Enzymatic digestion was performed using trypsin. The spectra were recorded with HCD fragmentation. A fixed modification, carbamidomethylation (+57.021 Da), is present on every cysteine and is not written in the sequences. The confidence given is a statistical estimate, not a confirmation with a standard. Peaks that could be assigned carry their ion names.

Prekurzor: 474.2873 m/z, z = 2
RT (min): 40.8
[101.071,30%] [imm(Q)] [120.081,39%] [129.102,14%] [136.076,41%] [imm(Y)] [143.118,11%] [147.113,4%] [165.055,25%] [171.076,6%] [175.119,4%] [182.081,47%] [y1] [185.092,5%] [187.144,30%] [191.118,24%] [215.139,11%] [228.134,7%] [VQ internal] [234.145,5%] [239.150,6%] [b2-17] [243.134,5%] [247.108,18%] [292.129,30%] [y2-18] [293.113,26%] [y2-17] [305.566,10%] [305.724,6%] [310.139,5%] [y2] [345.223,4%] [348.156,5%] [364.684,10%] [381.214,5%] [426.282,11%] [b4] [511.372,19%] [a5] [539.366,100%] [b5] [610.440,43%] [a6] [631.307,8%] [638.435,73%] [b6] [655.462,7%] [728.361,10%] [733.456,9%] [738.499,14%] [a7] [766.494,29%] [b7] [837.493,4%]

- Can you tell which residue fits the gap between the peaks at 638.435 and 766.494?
  Difference 128.059, in line with glutamine (Q) (residue mass 128.059).

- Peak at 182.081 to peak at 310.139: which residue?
  The separation is 128.058, consistent with glutamine (Q) at residue mass 128.059.

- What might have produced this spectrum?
  VRVALVQY
Estimated confidence: firm
Other candidates: -

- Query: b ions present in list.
  b4, b5, b6 and b7.